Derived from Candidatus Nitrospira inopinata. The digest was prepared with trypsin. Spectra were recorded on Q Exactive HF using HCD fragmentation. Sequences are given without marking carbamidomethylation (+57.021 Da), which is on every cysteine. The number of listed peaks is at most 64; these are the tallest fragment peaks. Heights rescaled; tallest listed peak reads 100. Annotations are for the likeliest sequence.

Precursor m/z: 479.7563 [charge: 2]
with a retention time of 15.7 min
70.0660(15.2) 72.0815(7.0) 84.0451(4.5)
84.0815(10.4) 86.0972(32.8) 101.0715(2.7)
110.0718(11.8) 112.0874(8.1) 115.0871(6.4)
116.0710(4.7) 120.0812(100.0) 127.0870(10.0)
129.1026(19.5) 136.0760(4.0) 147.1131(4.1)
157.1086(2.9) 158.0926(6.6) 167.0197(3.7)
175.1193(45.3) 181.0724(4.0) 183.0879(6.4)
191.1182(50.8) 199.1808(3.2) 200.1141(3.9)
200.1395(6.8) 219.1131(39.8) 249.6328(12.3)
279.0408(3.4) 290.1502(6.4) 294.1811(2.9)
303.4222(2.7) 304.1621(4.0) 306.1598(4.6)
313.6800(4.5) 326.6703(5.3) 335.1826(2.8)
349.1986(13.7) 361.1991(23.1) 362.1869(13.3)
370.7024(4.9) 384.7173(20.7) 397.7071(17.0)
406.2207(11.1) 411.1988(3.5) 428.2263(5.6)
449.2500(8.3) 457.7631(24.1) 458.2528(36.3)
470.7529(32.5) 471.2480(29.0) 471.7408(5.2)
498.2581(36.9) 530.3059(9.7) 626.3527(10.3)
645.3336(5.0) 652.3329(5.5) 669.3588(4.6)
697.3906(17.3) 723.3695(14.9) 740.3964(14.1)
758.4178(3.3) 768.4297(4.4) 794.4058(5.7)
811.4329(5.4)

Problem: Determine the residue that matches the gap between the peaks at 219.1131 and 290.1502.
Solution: The gap equals 71.0371 and corresponds to alanine (A), which has a residue mass of 71.0371.

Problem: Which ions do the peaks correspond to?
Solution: y1 (175.12), y2 (361.20), y3 (498.26), y4 (669.36), y4(2+) (335.18), y5 (740.40), y5(2+) (370.70), y6 (811.43), y6(2+) (406.22), b2 (219.11), b3 (290.15), y1-18 (157.11), y1-17 (158.09), y4-17 (652.33), y4-17(2+) (326.67), y5-17 (723.37), y5-17(2+) (362.19), y6-17 (794.41), y6-17(2+) (397.71), a2 (191.12), precursor-18(2+) (470.75), imm H (110.07), imm R-17 (112.09), imm F (120.08)

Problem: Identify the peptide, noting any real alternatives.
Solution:
  FAAK(carb)HWR (fairly high)